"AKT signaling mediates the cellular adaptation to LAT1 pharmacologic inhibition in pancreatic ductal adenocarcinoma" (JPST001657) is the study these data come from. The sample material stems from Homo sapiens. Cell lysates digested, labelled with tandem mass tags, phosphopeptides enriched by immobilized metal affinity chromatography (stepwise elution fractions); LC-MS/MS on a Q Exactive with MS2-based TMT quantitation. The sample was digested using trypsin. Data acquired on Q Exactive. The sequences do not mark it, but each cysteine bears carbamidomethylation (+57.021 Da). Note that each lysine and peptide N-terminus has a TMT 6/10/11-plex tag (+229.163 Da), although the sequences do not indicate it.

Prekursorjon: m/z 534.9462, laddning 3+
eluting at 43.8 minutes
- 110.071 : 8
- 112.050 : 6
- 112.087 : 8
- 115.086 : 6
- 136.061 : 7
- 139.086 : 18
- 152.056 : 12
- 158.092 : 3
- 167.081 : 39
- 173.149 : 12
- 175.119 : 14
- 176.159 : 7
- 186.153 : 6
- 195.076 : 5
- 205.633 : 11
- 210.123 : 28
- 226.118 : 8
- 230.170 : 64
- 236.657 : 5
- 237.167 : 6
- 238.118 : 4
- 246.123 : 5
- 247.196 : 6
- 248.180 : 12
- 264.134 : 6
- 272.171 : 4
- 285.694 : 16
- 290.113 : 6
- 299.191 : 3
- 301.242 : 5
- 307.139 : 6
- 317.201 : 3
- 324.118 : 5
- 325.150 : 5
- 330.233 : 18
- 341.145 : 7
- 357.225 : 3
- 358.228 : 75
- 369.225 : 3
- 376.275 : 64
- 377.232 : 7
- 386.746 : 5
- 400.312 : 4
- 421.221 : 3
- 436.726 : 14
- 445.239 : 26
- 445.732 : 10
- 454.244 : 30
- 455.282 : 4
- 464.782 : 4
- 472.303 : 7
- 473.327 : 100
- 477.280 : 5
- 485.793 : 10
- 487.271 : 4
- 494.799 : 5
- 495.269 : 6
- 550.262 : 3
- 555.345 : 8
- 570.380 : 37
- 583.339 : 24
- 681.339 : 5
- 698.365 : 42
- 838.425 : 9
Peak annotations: 376.275 is y(1)+ +K; 473.327 is y(2)+ +P; 237.167 is y(2)++; 570.380 is y(3)+ +P; 285.694 is y(3)++; 358.228 is b(1)+ +Q; 455.282 is b(2)+ +P; 583.339 is b(3)+ +Q; 698.365 is b(4)+ +D; 681.339 is b(4)-NH3+; 838.425 is b(6)-H3PO4+; 330.233 is a(1)+; 555.345 is a(3)+; 226.118 is internal PQ; 341.145 is internal PQD; 230.170 is cleaved tag
Leading candidate: QPQDAS[+79.9663]PPPK [secure, 99%]
Elemental formula: C62[13C]8H114N15[15N]2O23P
Mass error: -3.3 ppm
Share of listed intensity explained: 54%
Backbone bonds with an ion: 7 of 9
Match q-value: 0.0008